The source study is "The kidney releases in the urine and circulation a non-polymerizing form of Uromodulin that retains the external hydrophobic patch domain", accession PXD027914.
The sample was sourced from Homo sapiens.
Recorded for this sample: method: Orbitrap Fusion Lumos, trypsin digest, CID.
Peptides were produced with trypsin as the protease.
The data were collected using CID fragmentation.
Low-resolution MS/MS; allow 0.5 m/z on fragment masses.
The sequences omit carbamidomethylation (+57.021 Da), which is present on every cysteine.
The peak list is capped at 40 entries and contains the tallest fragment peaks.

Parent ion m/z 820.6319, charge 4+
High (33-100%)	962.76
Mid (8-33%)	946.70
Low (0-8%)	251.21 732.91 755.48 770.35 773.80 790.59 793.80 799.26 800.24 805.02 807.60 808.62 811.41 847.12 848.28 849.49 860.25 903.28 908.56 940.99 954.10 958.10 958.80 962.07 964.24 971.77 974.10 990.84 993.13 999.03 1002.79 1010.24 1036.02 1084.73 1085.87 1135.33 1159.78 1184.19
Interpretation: TSFHN[Deamidated]GTVVTYQCHTGPDGEQLFELVGER (0.35); else anything else (0.65)
Precursor neutral mass: 3278.498 Da
Identified fragments: b14-H2O++ 808.62; y7 849.49; b24+++ 903.28; b25+++ 940.99; y8 962.76; b26+++ 974.10